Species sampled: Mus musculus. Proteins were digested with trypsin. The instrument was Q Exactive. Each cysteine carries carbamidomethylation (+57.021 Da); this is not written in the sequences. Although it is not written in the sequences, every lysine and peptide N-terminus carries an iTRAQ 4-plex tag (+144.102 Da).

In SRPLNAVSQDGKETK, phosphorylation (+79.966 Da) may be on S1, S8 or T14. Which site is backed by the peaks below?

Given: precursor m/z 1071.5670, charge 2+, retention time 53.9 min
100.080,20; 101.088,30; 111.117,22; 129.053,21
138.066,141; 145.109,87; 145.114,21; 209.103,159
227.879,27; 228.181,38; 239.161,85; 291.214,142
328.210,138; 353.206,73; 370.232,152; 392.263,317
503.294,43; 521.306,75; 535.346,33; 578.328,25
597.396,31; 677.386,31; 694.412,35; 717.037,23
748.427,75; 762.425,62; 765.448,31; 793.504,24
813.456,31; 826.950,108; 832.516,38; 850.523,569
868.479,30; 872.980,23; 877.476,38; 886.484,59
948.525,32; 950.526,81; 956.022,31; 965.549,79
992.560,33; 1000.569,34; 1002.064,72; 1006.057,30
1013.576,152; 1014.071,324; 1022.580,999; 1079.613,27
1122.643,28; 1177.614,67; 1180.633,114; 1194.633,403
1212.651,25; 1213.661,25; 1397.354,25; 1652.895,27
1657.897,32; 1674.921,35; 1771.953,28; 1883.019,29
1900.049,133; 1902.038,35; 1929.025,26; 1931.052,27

The assignment to S1 agrees with y8 at 1180.633 and y13 at 1674.921, while the assignment to S8 does not. The evidence from y2 at 392.263, y5 at 850.523 and y8 at 1180.633 fits S1 and not T14. Site: S1. Peptide: S[Phospho]RPLNAVSQDGKETK.

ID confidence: 0.99
Peak identities: 145.109 whole tag | 291.214 y1 | 370.232 b2-H3PO4 | 392.263 y2 | 503.294 y3-H2O | 521.306 y3 | 694.412 b5-H3PO4 | 762.425 b12-H3PO4²⁺ | 765.448 b6-H3PO4 | 793.504 y4 | 826.950 b13-H3PO4²⁺ | 832.516 y5-H2O | 850.523 y5 | 877.476 b14-H3PO4²⁺ | 948.525 y6-NH3 | 965.549 y6 | 1022.580 precursor-H3PO4²⁺ | 1079.613 b9-H3PO4 | 1180.633 y8 | 1194.633 b10-H3PO4 | 1652.895 b13-H3PO4 | 1657.897 y13-NH3 | 1674.921 y13